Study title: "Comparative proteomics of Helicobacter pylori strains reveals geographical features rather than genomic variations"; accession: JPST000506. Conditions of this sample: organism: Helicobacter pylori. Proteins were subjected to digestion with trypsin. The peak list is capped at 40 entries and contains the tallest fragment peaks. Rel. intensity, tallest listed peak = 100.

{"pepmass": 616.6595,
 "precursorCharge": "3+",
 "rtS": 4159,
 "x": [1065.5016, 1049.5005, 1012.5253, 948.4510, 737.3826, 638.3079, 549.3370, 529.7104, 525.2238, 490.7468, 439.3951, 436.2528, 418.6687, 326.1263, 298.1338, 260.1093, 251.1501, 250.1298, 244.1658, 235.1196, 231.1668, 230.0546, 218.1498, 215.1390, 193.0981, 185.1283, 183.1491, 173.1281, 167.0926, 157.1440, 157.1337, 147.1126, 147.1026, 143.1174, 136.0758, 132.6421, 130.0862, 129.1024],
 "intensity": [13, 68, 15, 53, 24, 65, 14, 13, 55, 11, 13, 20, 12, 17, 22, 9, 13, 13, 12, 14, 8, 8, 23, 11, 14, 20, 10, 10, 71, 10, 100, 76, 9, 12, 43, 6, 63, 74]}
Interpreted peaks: 147.11: y(1) +K | 218.15: y(2) +A | 436.25: y(4) +AF | 549.34: y(5) +L | 1012.53: y(9) | 326.13: b(2) +[Carbamidomethyl]-HM | 525.22: b(4) +QA | 638.31: b(5) +L | 737.38: b(6) +V | 1065.50: b(9) +VDN | 129.10: y(1)-H2O | 130.09: y(1)-NH3 | 167.09: a(1) | 298.13: a(2) | 157.13: internal AL-CO | 185.13: internal AL | 235.12: internal PH | 251.15: internal HL
Best hit: [Carbamidomethyl]-HMQALVVDNPHLAFAK
P(correct): 45%
Runners-up: H[Carbamidomethyl]MQALVVDNPHLAFAK (prob. 25%); HM[Carbamidomethyl]QALVVDNPHLAFAK (prob. 5%); anything else (prob. 25%)
Observed mass: 1846.957 Da